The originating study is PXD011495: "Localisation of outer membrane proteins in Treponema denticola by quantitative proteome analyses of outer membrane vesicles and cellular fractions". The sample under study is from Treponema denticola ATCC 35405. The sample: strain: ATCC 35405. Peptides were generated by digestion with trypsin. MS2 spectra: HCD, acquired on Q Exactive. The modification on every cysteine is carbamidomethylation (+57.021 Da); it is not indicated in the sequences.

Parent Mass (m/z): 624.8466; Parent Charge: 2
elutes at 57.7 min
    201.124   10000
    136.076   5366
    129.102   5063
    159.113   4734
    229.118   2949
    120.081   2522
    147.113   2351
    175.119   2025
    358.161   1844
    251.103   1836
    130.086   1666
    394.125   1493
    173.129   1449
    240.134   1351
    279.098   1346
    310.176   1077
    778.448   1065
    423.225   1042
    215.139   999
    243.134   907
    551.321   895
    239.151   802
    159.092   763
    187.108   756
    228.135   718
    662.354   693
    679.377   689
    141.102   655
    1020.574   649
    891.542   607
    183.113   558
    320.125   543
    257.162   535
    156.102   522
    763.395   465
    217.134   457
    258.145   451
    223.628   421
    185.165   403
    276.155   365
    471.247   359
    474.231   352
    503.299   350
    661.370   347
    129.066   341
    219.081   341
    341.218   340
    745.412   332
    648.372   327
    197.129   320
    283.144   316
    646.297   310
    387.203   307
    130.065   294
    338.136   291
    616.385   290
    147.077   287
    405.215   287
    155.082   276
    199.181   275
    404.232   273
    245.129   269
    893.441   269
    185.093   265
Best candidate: DIELVQKFEK - very strong
PTMs: none; Theoretical neutral mass: 1247.6762 Da; Explained intensity: 53%; Bond coverage: 8 of 9; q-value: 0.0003; Organism: Treponema denticola; Observed mass: 1247.679 Da
Identified fragments: 147.113 [y1], 276.155 [y2], 423.225 [y3], 551.321 [y4], 679.377 [y5], 778.448 [y6], 1020.574 [y8], 229.118 [b2], 358.161 [b3], 471.247 [b4], 129.102 [y1-H2O], 130.086 [y1-NH3], 258.145 [y2-H2O], 405.215 [y3-H2O], 661.370 [y5-H2O], 662.354 [y5-NH3], 201.124 [a2], 215.139 [IE-CO internal], 228.135 [VQ internal], 243.134 [IE internal], 257.162 [QK internal], 341.218 [LVQ internal], 404.232 [QKF internal], 503.299 [VQKF internal], 120.081 [imm F]